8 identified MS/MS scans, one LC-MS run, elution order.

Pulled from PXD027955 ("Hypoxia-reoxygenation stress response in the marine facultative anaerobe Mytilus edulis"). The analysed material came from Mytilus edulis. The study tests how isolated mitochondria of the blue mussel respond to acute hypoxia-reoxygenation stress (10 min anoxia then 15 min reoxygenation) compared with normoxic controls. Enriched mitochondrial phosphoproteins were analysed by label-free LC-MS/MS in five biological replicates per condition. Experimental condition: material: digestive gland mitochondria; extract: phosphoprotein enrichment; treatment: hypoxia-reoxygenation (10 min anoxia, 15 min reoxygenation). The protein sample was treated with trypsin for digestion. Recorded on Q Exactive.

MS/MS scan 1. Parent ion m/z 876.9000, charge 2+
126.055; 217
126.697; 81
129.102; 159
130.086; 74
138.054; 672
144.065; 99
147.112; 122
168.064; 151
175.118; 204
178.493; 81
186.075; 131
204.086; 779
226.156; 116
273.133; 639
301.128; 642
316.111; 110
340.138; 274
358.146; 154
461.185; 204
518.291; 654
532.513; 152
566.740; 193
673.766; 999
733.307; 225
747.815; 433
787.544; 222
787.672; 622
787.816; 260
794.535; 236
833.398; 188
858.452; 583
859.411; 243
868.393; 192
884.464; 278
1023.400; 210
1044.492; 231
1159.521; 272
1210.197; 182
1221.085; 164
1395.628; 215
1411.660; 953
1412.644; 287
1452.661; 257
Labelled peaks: y1-H2O 129.102; y1-NH3 130.086; y1 147.112; a2 273.133; b2 301.128; b3-H2O 340.138; b3 358.146; b12++ 673.766; prec-NH3++ 868.393; y8 884.464; b9 1023.400; y9 1044.492; y10 1159.521; y12 1395.628; y13 1452.661
Best candidate: HYGHVDC[Carbamidomethyl]PGHADFIK
Reliability: almost certain, 99%

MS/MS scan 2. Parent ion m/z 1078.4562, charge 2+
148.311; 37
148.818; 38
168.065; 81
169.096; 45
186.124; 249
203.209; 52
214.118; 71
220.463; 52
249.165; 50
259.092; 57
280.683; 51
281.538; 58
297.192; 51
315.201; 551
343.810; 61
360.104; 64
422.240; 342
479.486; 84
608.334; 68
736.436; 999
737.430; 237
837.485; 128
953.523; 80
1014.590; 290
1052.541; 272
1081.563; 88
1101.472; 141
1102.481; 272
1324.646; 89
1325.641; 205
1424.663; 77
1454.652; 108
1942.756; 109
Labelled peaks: internal-PA 169.096; a2 186.124; b2 214.118; internal-EE 259.092; y3-H2O 297.192; y3 315.201; internal-DDE 360.104; internal-PPGGI 422.240; y8 736.436; y9 837.485; y11 1081.563; y13 1325.641; y14 1454.652
Best candidate: NVDDEEEEDEDTPPGGIPAK
Reliability: highly likely, 90%

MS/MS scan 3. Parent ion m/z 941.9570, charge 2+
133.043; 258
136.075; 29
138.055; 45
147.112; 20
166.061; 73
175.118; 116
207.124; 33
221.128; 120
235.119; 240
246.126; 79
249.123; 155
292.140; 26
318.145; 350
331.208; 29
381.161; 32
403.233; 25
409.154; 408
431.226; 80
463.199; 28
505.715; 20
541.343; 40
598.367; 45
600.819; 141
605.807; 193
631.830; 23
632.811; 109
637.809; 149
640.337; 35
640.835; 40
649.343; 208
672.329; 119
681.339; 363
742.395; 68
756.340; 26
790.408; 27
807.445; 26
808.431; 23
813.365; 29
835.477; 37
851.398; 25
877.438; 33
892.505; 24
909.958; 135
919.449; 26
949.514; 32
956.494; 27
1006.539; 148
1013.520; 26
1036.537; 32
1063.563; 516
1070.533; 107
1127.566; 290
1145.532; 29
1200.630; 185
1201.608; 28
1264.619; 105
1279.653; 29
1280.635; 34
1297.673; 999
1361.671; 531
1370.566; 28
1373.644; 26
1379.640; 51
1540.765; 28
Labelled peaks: imm. C(cam) 133.043; y1 175.118; a2 221.128; b2 249.123; internal-PHG 292.140; y3 331.208; a3 381.161; b3 409.154; y5 541.343; y6 598.367; y14++ 632.811; y15-CH4SO++ 649.343; y15++ 681.339; b6 756.340; b7 813.365; y9-CH4SO 835.477; prec-CH4SO++ 909.958; y11-CH4SO 949.514; y10 956.494; y12-CH4SO 1006.539; y11 1013.520; y13-CH4SO 1063.563; y12 1070.533; y13 1127.566; y14 1264.619; y15-CH4SO 1297.673; y15 1361.671
Best candidate: TFC[Carbamidomethyl]IPHGGGGPGM[Oxidation]GPIGVR
Reliability: almost certain, 99%

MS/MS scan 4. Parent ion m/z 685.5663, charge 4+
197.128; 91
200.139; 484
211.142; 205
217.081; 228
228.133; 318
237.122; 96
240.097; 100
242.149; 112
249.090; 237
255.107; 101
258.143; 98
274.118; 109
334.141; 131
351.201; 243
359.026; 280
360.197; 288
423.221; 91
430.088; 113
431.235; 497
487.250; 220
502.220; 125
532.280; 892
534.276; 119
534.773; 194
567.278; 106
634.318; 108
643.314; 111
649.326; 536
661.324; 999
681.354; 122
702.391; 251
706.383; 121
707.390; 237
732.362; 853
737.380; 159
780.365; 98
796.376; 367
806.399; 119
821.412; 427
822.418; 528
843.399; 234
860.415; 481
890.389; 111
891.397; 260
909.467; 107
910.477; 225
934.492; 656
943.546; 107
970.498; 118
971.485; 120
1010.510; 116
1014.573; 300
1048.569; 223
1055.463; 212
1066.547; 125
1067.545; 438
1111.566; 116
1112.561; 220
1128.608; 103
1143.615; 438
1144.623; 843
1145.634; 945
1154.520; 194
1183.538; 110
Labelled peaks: internal-VSA 258.143; b3 334.141; y3 360.197; y4 431.235; y5 532.280; y6-H2O 643.314; y6 661.324; y7 732.362; y8-NH3 843.399; y8 860.415
Best candidate: SVM[Oxidation]TYVSAYYHAFSGAQQAETAANR
Reliability: highly likely, 90%

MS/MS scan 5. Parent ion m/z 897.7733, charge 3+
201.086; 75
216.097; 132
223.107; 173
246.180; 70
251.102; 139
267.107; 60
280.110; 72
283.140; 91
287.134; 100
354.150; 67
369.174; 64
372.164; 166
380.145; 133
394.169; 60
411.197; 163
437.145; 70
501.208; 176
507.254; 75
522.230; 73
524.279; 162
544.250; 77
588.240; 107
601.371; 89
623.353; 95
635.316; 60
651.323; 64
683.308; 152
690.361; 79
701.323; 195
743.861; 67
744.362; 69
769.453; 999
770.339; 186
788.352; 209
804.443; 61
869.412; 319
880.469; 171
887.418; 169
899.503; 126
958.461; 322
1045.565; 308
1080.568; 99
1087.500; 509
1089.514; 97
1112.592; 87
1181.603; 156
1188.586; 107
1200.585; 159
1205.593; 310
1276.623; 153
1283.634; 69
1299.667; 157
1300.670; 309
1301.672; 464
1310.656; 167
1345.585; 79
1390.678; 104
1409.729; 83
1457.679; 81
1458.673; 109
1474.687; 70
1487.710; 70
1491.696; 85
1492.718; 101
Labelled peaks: internal-AE 201.086; internal-TN 216.097; y2 246.180; internal-HE 267.107; internal-PAN 283.140; internal-TNA 287.134; b3-H2O 354.150; b3 372.164; internal-PANQ 411.197; internal-C[Carbamidomethyl]FE 437.145; b4 501.208; internal-PANQL 524.279; b10++ 544.250; b5 588.240; y5 601.371; internal-PANQLV 623.353; b12++ 651.323; b6-H2O 683.308; b6 701.323; b14++ 743.861; b14++ iso1 744.362; y7 769.453; b7-H2O 770.339; b7 788.352; b8-H2O 869.412; b8 887.418; b9 958.461; y9 1045.565; b10 1087.500; y10-NH3 1188.586; b11 1200.585; y10 1205.593; y11 1276.623; b12-H2O 1283.634; y12 1390.678; y13-NH3 1474.687
Best candidate: AYHESLSVAEITNAC[Carbamidomethyl]FEPANQLVK
Reliability: almost certain, 99%

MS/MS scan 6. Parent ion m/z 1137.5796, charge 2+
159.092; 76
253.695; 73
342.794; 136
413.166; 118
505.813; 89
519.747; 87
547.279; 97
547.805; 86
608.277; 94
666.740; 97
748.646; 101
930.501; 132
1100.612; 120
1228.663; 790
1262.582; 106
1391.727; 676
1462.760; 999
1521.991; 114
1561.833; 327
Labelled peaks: internal-PDEA 413.166; y5 547.279; y9 930.501; y11 1100.612; y13 1228.663; y14 1391.727; y15 1462.760; y16 1561.833
Best candidate: SVNPDEAVAYGAAVQAAILSGDR
Reliability: highly likely, 90%

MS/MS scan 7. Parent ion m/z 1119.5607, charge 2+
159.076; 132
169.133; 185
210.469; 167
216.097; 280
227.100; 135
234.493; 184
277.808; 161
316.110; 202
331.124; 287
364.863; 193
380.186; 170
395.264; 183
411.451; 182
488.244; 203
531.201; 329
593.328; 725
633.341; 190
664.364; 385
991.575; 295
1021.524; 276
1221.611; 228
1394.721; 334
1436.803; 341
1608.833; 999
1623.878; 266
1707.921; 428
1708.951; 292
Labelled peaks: internal-GT 159.076; b2 216.097; internal-DAE 316.110; b3 331.124; b5 531.201; y5 593.328; y6 664.364; y9 991.575; y14 1436.803; y16 1608.833; y17 1707.921
Best candidate: SQDAEVGDGTTSVTLLAGEFLK
Reliability: highly likely, 90%

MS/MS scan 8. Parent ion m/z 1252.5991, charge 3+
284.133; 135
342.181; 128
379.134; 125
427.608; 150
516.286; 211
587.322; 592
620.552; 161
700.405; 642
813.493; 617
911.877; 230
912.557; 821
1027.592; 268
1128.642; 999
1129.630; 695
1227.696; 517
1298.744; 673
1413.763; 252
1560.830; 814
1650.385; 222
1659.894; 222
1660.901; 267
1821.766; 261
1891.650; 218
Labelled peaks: y4 516.286; y5 587.322; y6 700.405; y7 813.493; y8 912.557; y9 1027.592; y10 1128.642; y11 1227.696; y12 1298.744; y13 1413.763; y14 1560.830; y15 1659.894; y15 iso1 1660.901; b15 1821.766
Best candidate: EIYC[Carbamidomethyl]HQTC[Carbamidomethyl]ATDTQNVQFVFDAVTDVIIANNLR
Reliability: highly likely, 90%